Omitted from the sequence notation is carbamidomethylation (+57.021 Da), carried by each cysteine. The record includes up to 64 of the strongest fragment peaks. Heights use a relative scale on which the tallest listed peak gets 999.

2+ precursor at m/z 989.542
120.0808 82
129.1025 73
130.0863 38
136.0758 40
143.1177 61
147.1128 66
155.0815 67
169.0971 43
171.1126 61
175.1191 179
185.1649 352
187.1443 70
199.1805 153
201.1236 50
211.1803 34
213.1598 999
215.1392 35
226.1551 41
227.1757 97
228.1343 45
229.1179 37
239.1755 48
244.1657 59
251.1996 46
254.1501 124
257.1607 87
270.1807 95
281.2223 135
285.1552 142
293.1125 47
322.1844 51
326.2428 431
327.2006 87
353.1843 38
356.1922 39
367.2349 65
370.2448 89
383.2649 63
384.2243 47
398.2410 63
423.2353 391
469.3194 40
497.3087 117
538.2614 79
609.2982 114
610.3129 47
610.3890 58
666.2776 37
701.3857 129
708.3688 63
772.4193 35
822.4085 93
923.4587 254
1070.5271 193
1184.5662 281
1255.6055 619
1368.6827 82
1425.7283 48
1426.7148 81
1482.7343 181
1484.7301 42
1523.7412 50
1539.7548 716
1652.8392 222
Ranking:
1. VLIIGGGIANFTNVADTFR (very high)
Mods: none | Formula: C90H144N24O26 | Theoretical neutral mass: 1977.0684 Da | Share of listed intensity explained: 72% | Bond coverage: 16 of 18 | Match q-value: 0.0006 | Observed mass: 1977.069 Da | Residues the ladder does not order: V1-L2
Peaks accounted for: 213.1598 -> b2, 1539.7548 -> y15, 1255.6055 -> y11, 326.2428 -> b3, 423.2353 -> y3, 185.1649 -> a2, 1184.5662 -> y10, 923.4587 -> y8, 1652.8392 -> y16, 1070.5271 -> y9, 1482.7343 -> y14, 175.1191 -> y1, 199.1805 -> internal LI-CO, 285.1552 -> internal NVA, 609.2982 -> y5, 227.1757 -> internal LI, 822.4085 -> y7, 120.0808 -> imm F, 1368.6827 -> y12, 538.2614 -> y4, 708.3688 -> y6, 171.1126 -> internal IG, 143.1177 -> internal IG-CO, 610.3890 -> b7, 322.1844 -> y2, 228.1343 -> internal IGG, 356.1922 -> internal GIAN

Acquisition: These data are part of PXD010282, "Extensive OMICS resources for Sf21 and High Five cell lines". The study's record names Spodoptera frugiperda and Trichoplusia ni. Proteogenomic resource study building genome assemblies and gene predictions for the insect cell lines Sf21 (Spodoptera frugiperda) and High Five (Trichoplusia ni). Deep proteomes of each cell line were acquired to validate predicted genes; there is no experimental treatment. The proteins underwent trypsin digestion. These are deconvoluted peaks, so an ion of higher charge, the precursor included, can appear at its 1+ m/z.